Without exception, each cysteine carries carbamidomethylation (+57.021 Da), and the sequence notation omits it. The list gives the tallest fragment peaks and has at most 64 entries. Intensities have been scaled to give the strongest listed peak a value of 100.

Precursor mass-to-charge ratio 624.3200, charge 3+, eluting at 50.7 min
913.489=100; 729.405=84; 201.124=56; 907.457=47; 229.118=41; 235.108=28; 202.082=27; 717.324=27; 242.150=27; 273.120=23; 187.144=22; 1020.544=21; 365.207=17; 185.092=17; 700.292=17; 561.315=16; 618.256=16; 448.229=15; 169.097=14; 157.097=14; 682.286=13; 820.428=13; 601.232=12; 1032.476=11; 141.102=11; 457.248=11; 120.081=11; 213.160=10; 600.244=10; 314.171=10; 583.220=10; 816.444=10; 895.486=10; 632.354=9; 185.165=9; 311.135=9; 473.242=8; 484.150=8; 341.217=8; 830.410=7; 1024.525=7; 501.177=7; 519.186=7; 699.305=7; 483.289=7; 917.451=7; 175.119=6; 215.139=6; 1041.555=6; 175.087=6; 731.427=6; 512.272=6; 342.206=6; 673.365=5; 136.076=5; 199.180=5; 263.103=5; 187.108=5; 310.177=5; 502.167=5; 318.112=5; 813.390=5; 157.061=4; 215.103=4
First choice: SNAMDVVLQPSPALSWR (prob. 99%)
Molecular formula: C82H131N23O25S; Precursor mass error: -1.4 ppm; Explained intensity: 67%; Backbone bonds with an ion: 13 of 16; Protein's organism: Homo sapiens; Precursor neutral mass: 1869.938 Da
Assignments:
m/z 175.12: y1+
m/z 448.23: y3+
m/z 561.32: y4+
m/z 632.35: y5+
m/z 729.41: y6+
m/z 365.21: y6++
m/z 816.44: y7+
m/z 913.49: y8+
m/z 457.25: y8++
m/z 1041.56: y9+
m/z 202.08: b2+
m/z 273.12: b3+
m/z 519.19: b5+
m/z 618.26: b6+
m/z 717.32: b7+
m/z 830.41: b8+
m/z 895.49: y8-H2O+
m/z 1024.53: y9-NH3+
m/z 512.27: y9-H2O++
m/z 501.18: b5-H2O+
m/z 600.24: b6-H2O+
m/z 601.23: b6-NH3+
m/z 700.29: b7-NH3+
m/z 813.39: b8-NH3+
m/z 141.10: PA-CO internal
m/z 157.10: PS-CO internal
m/z 169.10: PA internal
m/z 185.09: PS internal
m/z 185.17: VL-CO internal
m/z 187.11: DV-CO internal
m/z 201.12: LS internal
m/z 213.16: VL internal
m/z 215.10: DV internal
m/z 242.15: LQ internal
m/z 314.17: DVV internal
m/z 318.11: AMD internal
m/z 341.22: VLQ internal

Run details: The sample was obtained from Homo sapiens. The fragmentation method was HCD.